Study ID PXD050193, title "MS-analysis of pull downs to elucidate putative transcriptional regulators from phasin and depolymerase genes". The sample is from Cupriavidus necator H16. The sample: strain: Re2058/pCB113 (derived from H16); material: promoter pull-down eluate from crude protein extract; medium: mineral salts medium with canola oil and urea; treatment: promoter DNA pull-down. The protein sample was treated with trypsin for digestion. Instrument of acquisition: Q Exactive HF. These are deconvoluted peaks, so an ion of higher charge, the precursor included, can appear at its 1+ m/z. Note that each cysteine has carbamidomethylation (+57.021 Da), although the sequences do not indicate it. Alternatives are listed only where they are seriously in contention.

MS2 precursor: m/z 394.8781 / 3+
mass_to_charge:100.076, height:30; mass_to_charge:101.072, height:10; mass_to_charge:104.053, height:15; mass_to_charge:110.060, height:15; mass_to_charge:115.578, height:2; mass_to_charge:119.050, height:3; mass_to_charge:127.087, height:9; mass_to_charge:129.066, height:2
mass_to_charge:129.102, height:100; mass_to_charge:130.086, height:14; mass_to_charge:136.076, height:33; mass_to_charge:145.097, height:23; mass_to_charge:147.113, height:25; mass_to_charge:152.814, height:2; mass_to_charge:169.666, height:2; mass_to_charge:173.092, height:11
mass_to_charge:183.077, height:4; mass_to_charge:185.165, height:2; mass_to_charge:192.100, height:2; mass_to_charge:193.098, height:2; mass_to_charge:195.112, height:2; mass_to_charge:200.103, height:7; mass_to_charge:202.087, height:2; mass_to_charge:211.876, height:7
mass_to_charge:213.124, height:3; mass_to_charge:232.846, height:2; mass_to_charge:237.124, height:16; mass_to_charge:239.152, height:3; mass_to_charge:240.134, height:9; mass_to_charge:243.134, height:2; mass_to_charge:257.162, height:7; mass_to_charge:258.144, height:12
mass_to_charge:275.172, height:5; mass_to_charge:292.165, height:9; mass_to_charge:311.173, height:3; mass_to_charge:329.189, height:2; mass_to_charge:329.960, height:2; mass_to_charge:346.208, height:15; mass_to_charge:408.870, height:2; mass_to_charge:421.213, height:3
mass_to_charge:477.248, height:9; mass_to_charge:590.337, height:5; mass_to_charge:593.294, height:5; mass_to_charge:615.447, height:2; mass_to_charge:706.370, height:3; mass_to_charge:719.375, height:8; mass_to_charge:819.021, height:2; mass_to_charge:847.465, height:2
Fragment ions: y1 147.113, y2 275.172, y3 346.208, y4 477.248, y5 590.337, y6 719.375, y7 847.465, b2 173.092, b5 593.294, b6 706.370, y1-18 129.102, y1-17 130.086, y2-18 257.162, y2-17 258.144, a2 145.097, internal-AQ 200.103, internal-EL 243.134, internal-YK 292.165, immonium Q 101.072, immonium M 104.053, immonium Y 136.076
Peptide: ATYKELMAQK
Confidence: 99%
Also possible: none in contention
Formula: C52H87N13O16S | Precursor error: +0.9 ppm | Bond coverage: 8 of 9 | Protein match: H-NS histone family protein (PHG180, Q7WXF4) | Taxon: Cupriavidus necator | Measured neutral mass: 1181.612 Da